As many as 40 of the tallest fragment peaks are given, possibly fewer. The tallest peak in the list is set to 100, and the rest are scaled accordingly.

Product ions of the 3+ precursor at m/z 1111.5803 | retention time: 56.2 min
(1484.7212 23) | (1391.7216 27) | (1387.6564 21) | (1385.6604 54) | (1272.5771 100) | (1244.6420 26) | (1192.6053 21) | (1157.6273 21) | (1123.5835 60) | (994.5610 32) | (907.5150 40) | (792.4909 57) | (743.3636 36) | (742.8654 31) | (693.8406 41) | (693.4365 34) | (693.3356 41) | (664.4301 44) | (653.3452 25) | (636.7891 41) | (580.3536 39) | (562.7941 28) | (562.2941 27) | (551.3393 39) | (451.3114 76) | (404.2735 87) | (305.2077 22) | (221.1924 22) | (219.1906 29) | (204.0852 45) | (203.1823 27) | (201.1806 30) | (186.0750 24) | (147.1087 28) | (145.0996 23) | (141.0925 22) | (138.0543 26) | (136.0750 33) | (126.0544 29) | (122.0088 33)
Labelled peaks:
136.0750,immonium Y
305.2077,whole tag
404.2735,b1
451.3114,y1
551.3393,b2
580.3536,y2
664.4301,b3
693.4365,y3
792.4909,b4
907.5150,b5
994.5610,y6
1123.5835,b7
1157.6273,y7
1244.6420,y8
1272.5771,b8
1385.6604,b9
1391.7216,y9
1484.7212,b10
Sequence: (+304.21)-VFLQDTDC(+45.99)LVSSAVLFSYSDVLEK(+304.21) (very high, 99%)
Modifications: an iTRAQ 8-plex tag on the N-terminus, methylthio (MMTS) blocking on C8 and an iTRAQ 8-plex tag on K24; Formula: C136[13C]14H238N32[15N]2O46S2; Precursor error: +0.3 ppm; Matched intensity: 56%; Bond coverage: 16 of 23; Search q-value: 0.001; Neutral mass: 3331.719 Da; Residues whose order the peaks leave open: T6-D7, S11-L15, S19-V21

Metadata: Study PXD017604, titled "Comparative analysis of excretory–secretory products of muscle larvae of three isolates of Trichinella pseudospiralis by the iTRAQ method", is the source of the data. This one is from Trichinella pseudospiralis. Excretory-secretory products of muscle larvae from three geographic isolates of Trichinella pseudospiralis (Russia, USA, Australia) were compared by iTRAQ-based quantitative proteomics. Each isolate was labelled with two iTRAQ channels, and all six were pooled, so every run holds all isolates. Experimental condition: material: excretory-secretory products of muscle larvae; time: muscle larva stage; isolates mixed: USA, Australia, Russia (2 channels each). Digest: trypsin. The instrument in this experiment was Q Exactive.